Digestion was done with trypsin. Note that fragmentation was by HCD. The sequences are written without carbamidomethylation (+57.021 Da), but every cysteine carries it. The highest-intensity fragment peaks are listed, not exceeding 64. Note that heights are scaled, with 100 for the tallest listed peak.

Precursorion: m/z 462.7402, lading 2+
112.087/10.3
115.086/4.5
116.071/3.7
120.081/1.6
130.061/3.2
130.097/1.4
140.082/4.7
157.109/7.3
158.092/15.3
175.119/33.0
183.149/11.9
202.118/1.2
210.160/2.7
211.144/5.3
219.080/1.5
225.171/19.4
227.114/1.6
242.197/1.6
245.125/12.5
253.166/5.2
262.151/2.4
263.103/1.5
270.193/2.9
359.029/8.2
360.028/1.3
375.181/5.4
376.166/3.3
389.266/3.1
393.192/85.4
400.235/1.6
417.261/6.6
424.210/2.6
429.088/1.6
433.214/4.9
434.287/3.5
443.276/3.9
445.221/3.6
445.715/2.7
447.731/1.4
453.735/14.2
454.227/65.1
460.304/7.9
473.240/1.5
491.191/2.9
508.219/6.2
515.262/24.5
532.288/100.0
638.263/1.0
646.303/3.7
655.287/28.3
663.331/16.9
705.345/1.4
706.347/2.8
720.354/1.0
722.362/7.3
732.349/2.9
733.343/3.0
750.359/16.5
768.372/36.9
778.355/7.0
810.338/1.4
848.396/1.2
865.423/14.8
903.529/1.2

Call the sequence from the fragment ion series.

With a charge of 2+, the precursor at m/z 462.7402 amounts to 923.466 Da as a neutral molecule.

y series (read from the C-terminus; start 19.018, water plus a proton):
y1 175.119: +156.101 = R
y2 262.151: +87.032 = S
y3 393.192: +131.041 = M
y4 508.219: +115.027 = perhaps D
y5 655.287: +147.068 = F
y6 768.372: +113.085 = L/I
Whole peptide (MH+) minus the last y ion: 156.10 = R

b ladder, read from the N-terminal end, beginning with a proton (1.007):
b2 270.193: +269.186 = a gap, perhaps L/I + R
b3 417.261: +147.068 = F
b4 532.288: +115.027 = perhaps D
b5 663.331: +131.043 = M
b6 750.359: +87.028 = S
Step from the last b ion to MH+ less water: 156.10 = R

These steps get as far as RLF<115.027>MSR, leaving the gaps open. L stands for leucine or isoleucine, which have the same mass.

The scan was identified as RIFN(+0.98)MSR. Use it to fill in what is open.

115.027: N(+0.98), 115.027 by calculation
The whole peptide comes to 923.465 Da, against 923.466 measured.

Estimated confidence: almost certain
Ion assignments:
  175.119 y1 +R
  262.151 y2 +S
  393.192 y3 +M
  508.219 y4 +N(+0.98)
  655.287 y5 +F
  768.372 y6 +I
  270.193 b2 +RI
  417.261 b3 +F
  532.288 b4 +N(+0.98)
  663.331 b5 +M
  750.359 b6 +S
  157.109 y1-H2O
  158.092 y1-NH3
  245.125 y2-NH3
  375.181 y3-H2O
  376.166 y3-NH3
  491.191 y4-NH3
  638.263 y5-NH3
  253.166 b2-NH3
  400.235 b3-NH3
  515.262 b4-NH3
  646.303 b5-NH3
  732.349 b6-H2O
  242.197 a2
  389.266 a3
  722.362 a6
  453.735 precursor-H2O^2
  454.227 precursor-NH3^2
  219.080 int(MS)
  263.103 int(FN(+0.98))
  112.087 Imm-R-NH3
  120.081 Imm-F